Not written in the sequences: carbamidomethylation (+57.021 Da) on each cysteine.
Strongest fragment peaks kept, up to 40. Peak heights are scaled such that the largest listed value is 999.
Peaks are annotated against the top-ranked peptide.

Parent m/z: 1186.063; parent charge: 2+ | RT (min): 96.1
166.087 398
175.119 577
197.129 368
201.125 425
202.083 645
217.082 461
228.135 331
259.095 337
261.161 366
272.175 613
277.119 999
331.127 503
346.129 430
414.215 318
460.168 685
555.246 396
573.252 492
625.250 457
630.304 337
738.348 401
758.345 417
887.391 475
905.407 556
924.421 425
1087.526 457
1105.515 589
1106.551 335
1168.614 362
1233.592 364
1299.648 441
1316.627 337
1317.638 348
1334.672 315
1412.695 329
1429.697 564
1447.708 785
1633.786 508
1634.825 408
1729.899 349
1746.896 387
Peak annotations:
- 166.087: y1+
- 625.250: y5+
- 738.348: y6+
- 924.421: y7+
- 259.095: b2+
- 573.252: b5+
- 758.345: b7+
- 905.407: b8+
- 1105.515: b10+
- 1233.592: b12+
- 1447.708: b14+
- 1633.786: b15+
- 1746.896: b16+
- 277.119: y2-H2O+
- 555.246: b5-H2O+
- 887.391: b8-H2O+
- 1087.526: b10-H2O+
- 1316.627: b13-H2O+
- 1429.697: b14-H2O+
- 201.125: int(SL)
- 202.083: int(NS)
- 217.082: int(SE)
- 228.135: int(IN)
- 331.127: int(NSE)
- 346.129: int(SEE)
- 414.215: int(WIN)
- 460.168: int(NSEE)
- 1317.638: b13-H2O+ isotope
Top hit: EEGKENAFSLGATLWINSEEF
Confidence in the match: 99%
Modifications: none
Formula: C106H155N25O37
Monoisotopic mass: 2370.1016 Da
Backbone bonds with an ion: 10 of 20
Protein match: Transcription elongation factor SPT6 (SUPT6H, Q7KZ85)
Residues: 1385-1405
Order not shown by the fragments: G3-E5, N6-A7, S9-L10, G11-A12, T13-L14, N17-E20

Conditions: The sample is from Homo sapiens. The study examines how H3.3K27M oncohistones drive CREB5/ID1 expression to sustain stem-like states in diffuse intrinsic pontine glioma (DIPG) cells, and how CREB5 works with the chromatin remodeler BRG1. This dataset is an anti-Flag immunoprecipitation mass spectrometry experiment in DIPG cells, comparing a Flag-tagged bait with an empty vector control. Sample details: material: cells; extract: anti-Flag immunoprecipitation. Cleaved with trypsin. Run on Q Exactive HF, fragmented with HCD.